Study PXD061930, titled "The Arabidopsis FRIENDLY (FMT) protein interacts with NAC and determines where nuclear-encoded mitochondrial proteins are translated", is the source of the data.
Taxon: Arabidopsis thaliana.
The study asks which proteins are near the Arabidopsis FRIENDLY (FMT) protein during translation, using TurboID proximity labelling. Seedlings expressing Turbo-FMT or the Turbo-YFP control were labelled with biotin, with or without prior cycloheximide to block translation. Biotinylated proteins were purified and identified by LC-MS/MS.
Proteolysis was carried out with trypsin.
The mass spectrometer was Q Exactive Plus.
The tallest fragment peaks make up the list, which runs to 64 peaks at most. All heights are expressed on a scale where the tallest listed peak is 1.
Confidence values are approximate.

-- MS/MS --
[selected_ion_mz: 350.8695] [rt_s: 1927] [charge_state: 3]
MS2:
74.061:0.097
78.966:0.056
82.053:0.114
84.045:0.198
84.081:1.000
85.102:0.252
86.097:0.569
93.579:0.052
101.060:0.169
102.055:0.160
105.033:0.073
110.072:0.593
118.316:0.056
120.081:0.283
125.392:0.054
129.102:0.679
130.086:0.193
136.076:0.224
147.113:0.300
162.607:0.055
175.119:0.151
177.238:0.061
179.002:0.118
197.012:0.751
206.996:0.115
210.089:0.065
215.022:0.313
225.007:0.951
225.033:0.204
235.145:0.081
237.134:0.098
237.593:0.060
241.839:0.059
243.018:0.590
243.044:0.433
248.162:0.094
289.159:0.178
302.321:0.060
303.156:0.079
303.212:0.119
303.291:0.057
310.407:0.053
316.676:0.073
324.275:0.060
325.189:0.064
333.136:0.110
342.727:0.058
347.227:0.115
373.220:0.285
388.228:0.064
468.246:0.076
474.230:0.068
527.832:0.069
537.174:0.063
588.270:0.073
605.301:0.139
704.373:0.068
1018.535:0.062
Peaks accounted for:
- 147.11: y1
- 74.06: y1^2
- 248.16: y2
- 347.23: y3
- 468.25: b4
- 605.30: b5
- 303.16: b5^2
- 704.37: b6
- 129.10: y1-H2O
- 130.09: y1-NH3
- 588.27: b5-NH3
- 84.05: a1
- 84.08: imm. K-NH3
- 102.06: imm. E
- 110.07: imm. H
Proposed peptide: [Gln->pyro-Glu]-QKEVHVVTK [0.95]
Modifications: cyclisation to pyroglutamate on the N-terminus | Chemical formula: C47H79N13O14 | Precursor mass error: -0.3 ppm | Share of listed intensity explained: 34% | Backbone bonds with an ion: 5 of 8 | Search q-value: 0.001 | Protein match: (thale cress) hypothetical protein (AXX17_At3g48390, A0A384LEC5) | Location: 93-101 | Taxon: Arabidopsis thaliana | Measured neutral mass: 1049.587 Da